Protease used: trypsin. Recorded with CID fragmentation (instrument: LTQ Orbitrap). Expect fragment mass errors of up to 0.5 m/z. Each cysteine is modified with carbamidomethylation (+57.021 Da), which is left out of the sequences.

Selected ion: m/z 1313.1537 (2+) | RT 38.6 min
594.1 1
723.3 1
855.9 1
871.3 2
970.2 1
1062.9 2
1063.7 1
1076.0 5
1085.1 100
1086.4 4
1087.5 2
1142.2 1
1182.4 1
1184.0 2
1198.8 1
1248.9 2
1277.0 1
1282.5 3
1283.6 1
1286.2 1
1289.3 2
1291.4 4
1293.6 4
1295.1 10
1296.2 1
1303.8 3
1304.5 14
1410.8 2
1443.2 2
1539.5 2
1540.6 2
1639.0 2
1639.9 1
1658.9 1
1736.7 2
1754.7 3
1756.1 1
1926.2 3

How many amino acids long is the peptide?
Its length is 24 residues.

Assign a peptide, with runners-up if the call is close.
  EVLDSRGNPTIEVEVYTESGAFGR - 99%

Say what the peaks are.
594.1 [y6], 871.3 [b8], 1076.0 [y20-H2O²⁺], 1085.1 [y20²⁺], 1293.6 [b12-H2O], 1754.7 [y16]